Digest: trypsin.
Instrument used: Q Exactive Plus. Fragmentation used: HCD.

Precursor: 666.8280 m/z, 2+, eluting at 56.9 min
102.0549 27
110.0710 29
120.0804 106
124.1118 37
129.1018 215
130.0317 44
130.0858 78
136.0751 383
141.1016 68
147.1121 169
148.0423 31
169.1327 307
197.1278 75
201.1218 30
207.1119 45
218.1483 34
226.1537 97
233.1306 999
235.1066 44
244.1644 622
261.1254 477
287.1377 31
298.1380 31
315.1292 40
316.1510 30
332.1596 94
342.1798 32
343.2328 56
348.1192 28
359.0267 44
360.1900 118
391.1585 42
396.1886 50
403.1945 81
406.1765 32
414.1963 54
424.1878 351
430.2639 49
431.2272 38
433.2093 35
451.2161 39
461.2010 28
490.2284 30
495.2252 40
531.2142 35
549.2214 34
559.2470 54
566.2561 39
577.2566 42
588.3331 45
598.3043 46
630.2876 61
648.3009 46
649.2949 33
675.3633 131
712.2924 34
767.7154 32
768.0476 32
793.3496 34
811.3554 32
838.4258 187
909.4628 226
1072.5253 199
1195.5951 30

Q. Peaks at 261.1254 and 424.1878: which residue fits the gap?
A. Observed difference: 163.0624. Matching residue: tyrosine (Y). Residue mass: 163.0633.

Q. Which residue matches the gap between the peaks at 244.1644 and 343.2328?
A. The gap equals 99.0684 and corresponds to valine (V), which has a residue mass of 99.0684.

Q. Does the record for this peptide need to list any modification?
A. Yes. The peptide carries the following: oxidation on M1.

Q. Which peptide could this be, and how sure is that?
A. M[Oxidation]LYAYSSASVPK
ID confidence: firm, 99%

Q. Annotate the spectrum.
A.
y1-H2O: 129.1018
y1-NH3: 130.0858
immonium Y: 136.0751
y1: 147.1121
b2-CH4SO: 197.1278
int. YA-CO: 207.1119
y2-H2O: 226.1537
a2: 233.1306
int. YA: 235.1066
y2: 244.1644
b2: 261.1254
y3: 343.2328
b3-CH4SO: 360.1900
a3: 396.1886
b3-H2O: 406.1765
b3: 424.1878
y4: 430.2639
b4-CH4SO: 431.2272
b4: 495.2252
y6: 588.3331
y7: 675.3633
y8: 838.4258
y9: 909.4628
y10: 1072.5253

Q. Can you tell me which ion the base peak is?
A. Assignment for m/z 233.1306: a2, i.e. the first 2 residues (ML), charge 1+, minus CO.

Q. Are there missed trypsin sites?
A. None present.